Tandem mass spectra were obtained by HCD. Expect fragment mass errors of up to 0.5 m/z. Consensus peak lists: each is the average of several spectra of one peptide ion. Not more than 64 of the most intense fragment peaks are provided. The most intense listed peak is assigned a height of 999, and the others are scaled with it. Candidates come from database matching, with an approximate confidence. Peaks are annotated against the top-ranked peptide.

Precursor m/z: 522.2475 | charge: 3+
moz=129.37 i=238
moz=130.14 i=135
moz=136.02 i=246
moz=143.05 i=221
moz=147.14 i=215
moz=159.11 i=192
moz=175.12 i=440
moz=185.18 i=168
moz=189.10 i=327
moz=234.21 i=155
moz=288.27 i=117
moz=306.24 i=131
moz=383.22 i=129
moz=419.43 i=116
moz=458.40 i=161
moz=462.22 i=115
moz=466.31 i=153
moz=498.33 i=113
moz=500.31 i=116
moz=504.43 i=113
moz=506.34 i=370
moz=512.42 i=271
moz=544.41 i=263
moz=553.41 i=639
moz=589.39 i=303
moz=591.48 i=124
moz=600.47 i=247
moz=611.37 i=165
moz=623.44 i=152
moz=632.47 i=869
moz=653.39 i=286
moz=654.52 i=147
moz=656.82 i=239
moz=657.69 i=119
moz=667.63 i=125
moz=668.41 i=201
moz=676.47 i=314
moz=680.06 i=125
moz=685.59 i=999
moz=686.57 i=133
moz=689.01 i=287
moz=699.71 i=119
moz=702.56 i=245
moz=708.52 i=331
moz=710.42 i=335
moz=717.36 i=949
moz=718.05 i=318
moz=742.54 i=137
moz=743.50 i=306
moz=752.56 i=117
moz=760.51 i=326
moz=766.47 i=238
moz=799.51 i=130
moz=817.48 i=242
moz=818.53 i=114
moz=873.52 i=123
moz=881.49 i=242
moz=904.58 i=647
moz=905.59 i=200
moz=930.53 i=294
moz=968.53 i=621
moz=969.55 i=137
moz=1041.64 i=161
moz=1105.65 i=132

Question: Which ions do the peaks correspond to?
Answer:
y1 175.12
y2 288.27
y3 419.43
y4 506.34
y5 653.39
y6 766.47
y7 881.49
y8 968.53
y9 1105.65
y9^2 553.41
y11^2 632.47
y12^2 689.01
y13^2 717.36
b2 189.10
b8 799.51
y12-H2O^2 680.06
y5 isotope 654.52
y8 isotope 969.55

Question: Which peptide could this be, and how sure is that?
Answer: MGLGTHSDIM(+15.99)SMIR - 0.98

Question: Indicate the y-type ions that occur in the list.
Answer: y1, y2, y3, y4, y5, y6, y7, y8, y9, y11, y12 and y13.

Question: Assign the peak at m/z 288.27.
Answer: The identity of the m/z 288.27 peak is y2: the last 2 residues (IR), charge 1+.

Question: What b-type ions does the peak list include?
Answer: b2 and b8.